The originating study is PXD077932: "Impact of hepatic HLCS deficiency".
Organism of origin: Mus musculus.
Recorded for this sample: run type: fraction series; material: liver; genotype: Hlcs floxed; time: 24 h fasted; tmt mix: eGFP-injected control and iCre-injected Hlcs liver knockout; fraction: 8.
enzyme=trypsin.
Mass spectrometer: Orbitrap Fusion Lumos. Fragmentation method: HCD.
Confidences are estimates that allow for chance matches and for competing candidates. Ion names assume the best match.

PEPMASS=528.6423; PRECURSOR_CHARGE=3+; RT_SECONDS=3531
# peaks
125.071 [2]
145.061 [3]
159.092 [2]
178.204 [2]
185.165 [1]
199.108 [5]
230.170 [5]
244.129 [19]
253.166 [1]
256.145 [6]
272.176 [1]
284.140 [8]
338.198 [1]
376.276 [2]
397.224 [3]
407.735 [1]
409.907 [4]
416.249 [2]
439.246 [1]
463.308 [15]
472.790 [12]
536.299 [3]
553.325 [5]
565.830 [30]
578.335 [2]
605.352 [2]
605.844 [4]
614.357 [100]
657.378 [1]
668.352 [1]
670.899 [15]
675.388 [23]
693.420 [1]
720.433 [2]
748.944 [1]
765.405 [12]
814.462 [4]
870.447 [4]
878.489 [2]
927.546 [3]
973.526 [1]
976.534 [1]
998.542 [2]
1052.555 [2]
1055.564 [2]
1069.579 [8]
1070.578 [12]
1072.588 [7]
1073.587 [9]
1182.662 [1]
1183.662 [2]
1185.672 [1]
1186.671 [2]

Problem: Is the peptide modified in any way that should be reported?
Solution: Yes, it bears a TMT 6/10/11-plex tag on K12.

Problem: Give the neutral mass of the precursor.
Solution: Subtract 1.00728 from the m/z and multiply the result by 3: 1582.905 Da.

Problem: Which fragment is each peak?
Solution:
376.28,y1 +K[TMT6plex]
463.31,y2 +S
578.34,y3 +D
675.39,y4 +P
338.20,y4^2
416.25,y5^2 +R
472.79,y6^2 +L
565.83,y7^2 +W
614.36,y8^2 +P
670.90,y9^2 +L
720.43,y10^2 +V
748.94,y11^2 +G
145.06,b2 +SG
244.13,b3 +V
657.38,y4-18
814.46,y5-17
407.74,y5-17^2
927.55,y6-17
605.35,y8-18^2
605.84,y8-17^2
256.15,internal PW-28
284.14,internal PW
397.22,internal LPW
553.33,internal PWLR
765.41,internal PWLRPD
159.09,immonium W
230.17,intact tag

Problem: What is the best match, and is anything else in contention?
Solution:
  SGVLPWLRPDSK[TMT6plex] (99%)

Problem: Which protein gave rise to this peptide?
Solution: S-adenosylmethionine synthase isoform type-1 (Mat1a, Q91X83), residues 171 to 182.

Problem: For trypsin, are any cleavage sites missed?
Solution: The peptide contains none.

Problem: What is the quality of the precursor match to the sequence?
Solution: A theoretical m/z of 528.6417 puts the error at +1.0 ppm.

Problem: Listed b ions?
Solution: b2 and b3.